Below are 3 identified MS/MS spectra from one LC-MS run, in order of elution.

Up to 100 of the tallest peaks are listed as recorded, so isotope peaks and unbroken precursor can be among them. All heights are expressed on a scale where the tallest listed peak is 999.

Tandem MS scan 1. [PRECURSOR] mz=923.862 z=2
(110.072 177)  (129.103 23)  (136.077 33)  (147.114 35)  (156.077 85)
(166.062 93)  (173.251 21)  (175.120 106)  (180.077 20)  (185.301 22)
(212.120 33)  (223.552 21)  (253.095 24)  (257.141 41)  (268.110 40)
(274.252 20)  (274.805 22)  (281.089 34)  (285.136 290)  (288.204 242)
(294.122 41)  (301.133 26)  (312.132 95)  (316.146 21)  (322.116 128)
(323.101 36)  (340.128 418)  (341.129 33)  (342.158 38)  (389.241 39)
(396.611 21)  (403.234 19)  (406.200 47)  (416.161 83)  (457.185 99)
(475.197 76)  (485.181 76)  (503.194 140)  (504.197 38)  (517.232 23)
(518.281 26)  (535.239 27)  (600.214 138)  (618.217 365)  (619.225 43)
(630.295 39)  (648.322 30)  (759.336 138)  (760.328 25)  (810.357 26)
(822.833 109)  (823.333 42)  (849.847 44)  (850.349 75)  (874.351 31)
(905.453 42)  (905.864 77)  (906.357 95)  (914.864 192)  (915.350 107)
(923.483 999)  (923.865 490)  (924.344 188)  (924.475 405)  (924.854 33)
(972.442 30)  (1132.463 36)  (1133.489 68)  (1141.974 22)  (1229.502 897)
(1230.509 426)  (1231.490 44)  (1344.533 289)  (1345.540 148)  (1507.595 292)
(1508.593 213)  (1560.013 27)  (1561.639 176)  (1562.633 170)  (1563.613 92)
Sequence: SN[+0.9840]HYDPEEDEEYYR
Conf.: almost certain, 99%
Mods: deamidation on N2
Calculated monoisotopic mass: 1845.6966 Da
Species: Homo sapiens
Labelled peaks: immonium H (110.072), immonium Y (136.077), y1 (175.120), internal-N[+0.9840]H (253.095), internal-HY (301.133), a3 (312.132), b3-18 (322.116), b3-17 (323.101), b3 (340.128), b3 isotope (341.129), internal-N[+0.9840]HY (416.161), a4 (475.197), b4-18 (485.181), b4 (503.194), b4 isotope (504.197), b5-18 (600.214), b5 (618.217), b5 isotope (619.225), y4 (630.295), y5 (759.336), y12^2 (822.833), y12^2 isotope (823.333), y6 (874.351), parent-18^2 (914.864), parent-17^2 (915.350), parent^2 (923.865), y8 (1132.463), y9 (1229.502), y9 isotope (1230.509), y10 (1344.533), y10 isotope (1345.540), y11 (1507.595), y11 isotope (1508.593)

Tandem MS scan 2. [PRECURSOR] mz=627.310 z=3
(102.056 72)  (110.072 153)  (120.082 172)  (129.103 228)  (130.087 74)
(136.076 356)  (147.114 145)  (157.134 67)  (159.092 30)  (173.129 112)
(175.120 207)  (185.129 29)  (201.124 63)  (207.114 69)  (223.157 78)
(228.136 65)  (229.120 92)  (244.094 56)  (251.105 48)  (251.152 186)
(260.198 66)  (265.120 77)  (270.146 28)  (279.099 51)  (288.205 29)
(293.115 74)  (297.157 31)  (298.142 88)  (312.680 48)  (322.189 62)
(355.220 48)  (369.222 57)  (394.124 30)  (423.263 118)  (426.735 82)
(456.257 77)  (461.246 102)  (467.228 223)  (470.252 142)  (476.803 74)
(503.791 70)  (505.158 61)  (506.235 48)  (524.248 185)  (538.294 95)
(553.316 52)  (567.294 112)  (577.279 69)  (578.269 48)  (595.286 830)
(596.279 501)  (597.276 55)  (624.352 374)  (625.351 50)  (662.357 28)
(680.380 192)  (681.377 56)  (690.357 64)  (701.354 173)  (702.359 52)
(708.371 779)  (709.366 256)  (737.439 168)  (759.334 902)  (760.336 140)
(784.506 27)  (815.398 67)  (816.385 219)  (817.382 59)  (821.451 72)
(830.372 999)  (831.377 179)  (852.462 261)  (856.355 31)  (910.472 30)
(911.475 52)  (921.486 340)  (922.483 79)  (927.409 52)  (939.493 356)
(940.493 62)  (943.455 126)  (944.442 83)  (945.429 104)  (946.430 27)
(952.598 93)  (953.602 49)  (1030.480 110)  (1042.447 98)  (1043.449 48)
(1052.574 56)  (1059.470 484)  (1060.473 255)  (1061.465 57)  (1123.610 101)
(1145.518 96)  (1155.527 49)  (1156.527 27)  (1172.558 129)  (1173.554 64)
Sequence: HLASDAIINEN[+0.9840]YDYLK
Conf.: highly likely, 95%
Mods: deamidation on N11
Calculated monoisotopic mass: 1878.9000 Da
Species: Homo sapiens
Labelled peaks: immonium E (102.056), immonium H (110.072), y1-18 (129.103), y1-17 (130.087), immonium Y (136.076), y1 (147.114), a2 (223.157), b2 (251.152), y2 (260.198), b3 (322.189), internal-N[+0.9840]YD (394.124), y3 (423.263), b5-18 (506.235), b5 (524.248), y4 (538.294), a6 (567.294), b6-18 (577.279), y9-17^2 (578.269), b6 (595.286), a7 (680.380), b7-18 (690.357), y5 (701.354), y5 isotope (702.359), b7 (708.371), y14^2 (815.398), y6 (816.385), y6 isotope (817.382), b8 (821.451), y7-18 (927.409), y7 (945.429), y7 isotope (946.430), y8-17 (1042.447), y8-17 isotope (1043.449), y8 (1059.470), y8 isotope (1060.473), y9-17 (1155.527), y9-17 isotope (1156.527), y9 (1172.558), y9 isotope (1173.554)

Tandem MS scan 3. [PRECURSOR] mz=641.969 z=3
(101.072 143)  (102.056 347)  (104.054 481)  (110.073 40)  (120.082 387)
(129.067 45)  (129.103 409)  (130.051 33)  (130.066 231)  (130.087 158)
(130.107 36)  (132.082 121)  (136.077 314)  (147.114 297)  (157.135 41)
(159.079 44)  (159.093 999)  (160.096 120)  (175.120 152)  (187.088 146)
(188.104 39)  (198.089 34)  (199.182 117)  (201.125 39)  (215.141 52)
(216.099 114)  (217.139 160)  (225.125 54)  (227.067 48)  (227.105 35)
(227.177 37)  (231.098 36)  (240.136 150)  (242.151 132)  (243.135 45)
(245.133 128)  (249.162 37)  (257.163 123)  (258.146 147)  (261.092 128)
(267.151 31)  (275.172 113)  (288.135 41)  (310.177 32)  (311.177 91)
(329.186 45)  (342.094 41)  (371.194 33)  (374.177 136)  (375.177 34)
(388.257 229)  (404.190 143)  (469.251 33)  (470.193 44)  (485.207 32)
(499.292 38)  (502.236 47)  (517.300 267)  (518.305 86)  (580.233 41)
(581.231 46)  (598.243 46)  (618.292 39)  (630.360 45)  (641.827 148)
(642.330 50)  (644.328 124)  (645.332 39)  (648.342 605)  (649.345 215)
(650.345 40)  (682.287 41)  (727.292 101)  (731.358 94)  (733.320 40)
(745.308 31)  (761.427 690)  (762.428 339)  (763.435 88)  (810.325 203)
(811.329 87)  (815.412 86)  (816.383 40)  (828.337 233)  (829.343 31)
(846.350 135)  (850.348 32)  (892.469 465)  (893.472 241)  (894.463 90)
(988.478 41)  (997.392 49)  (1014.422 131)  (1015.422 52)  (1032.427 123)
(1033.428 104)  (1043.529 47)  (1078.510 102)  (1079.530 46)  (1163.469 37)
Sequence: EN[+0.9840]DKQETWMLMELQK
Conf.: almost certain, 98%
Mods: deamidation on N2
Calculated monoisotopic mass: 1922.8754 Da
Species: Homo sapiens
Labelled peaks: immonium Q (101.072), a1 (102.056), immonium M (104.054), y1-18 (129.103), y1-17 (130.087), y1 (147.114), immonium W (159.093), immonium W isotope (160.096), internal-EL-28 (215.141), internal-ML-28 (217.139), internal-EL-18 (225.125), b2-18 (227.067), internal-ET (231.098), internal-LQ (242.151), internal-EL (243.135), internal-ML (245.133), y2-18 (257.163), y2-17 (258.146), internal-ME (261.092), y2 (275.172), internal-TW (288.135), b3-18 (342.094), internal-ELQ (371.194), internal-LME (374.177), internal-LME isotope (375.177), y3 (388.257), b4-18 (470.193), y4-18 (499.292), internal-MELQ (502.236), y4 (517.300), y4 isotope (518.305), b5-18 (598.243), y5 (648.342), y5 isotope (649.345), y5 2nd isotope (650.345), b6-18 (727.292), b6 (745.308), y6 (761.427), y6 isotope (762.428), y6 2nd isotope (763.435), b7-18 (828.337), b7-18 isotope (829.343), b7 (846.350), y7 (892.469), y7 isotope (893.472), b8-18 (1014.422), b8-18 isotope (1015.422), b8 (1032.427), b8 isotope (1033.428), b9 (1163.469)

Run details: The origin of the sample is Homo sapiens. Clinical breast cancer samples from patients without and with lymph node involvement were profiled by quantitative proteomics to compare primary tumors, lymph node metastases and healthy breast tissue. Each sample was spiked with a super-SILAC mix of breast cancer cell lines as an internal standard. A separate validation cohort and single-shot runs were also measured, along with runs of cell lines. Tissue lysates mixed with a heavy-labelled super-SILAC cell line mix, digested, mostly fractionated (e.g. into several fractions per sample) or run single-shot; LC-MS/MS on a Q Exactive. Conditions of this sample: strain: HMEC; material: cell line. The protein sample was treated with trypsin for digestion. The spectra were recorded with HCD fragmentation.